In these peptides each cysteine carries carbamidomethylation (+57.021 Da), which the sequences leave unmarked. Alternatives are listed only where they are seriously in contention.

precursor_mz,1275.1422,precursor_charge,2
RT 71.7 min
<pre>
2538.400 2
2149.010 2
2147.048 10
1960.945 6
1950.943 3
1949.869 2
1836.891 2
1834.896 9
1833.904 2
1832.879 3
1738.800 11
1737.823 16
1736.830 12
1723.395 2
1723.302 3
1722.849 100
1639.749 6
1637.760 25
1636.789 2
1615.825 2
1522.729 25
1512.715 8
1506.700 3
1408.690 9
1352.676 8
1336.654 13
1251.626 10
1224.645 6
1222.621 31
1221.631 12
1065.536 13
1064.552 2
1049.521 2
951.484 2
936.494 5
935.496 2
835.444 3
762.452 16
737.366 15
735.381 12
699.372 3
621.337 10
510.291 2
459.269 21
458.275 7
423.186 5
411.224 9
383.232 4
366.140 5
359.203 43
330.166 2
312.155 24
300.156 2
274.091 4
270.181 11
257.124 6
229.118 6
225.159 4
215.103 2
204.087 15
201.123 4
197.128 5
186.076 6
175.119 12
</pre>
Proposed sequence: VTELQQQPLCTSVNTIYDNAVR (99%)
Modifications: only the fixed ones
Elemental formula: C108H177N31O38S
Mass error: +4.2 ppm
Share of listed intensity explained: 37%
Protein match: Leucine rich repeat containing 59 (LRRC59, A0AC11DUR3)
Protein positions: 267-288
Fragment matches: 175.12 y1, 459.27 y4, 737.37 y6, 951.48 y8, 1065.54 y9, 1251.63 y11, 1352.68 y12, 1512.72 y13, 1722.85 y15, 201.12 b2, 330.17 b3, 699.37 b6, 1832.88 y16-18, 1833.90 y16-17, 1960.95 y17-18, 312.16 b3-18

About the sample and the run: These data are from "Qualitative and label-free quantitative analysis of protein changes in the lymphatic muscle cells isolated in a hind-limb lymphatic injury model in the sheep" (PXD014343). Source organism: Ovis aries. In a sheep model of lymphatic injury, one of two parallel hind-limb lymphatic collecting vessels was ligated while the contralateral limb served as internal control. Lymphatic muscle cells were grown out from remodeled and control vessels, pooled by leg of origin across three sheep, and compared by label-free bottom-up proteomics to assess mitochondrial dysfunction and oxidative stress. Experimental condition: material: primary lymphatic muscle cells (cultured); medium: DMEM high glucose with 10% fetal bovine serum; pooling: cells pooled from three sheep by leg of origin. Protease used: trypsin. Acquired on Q Exactive.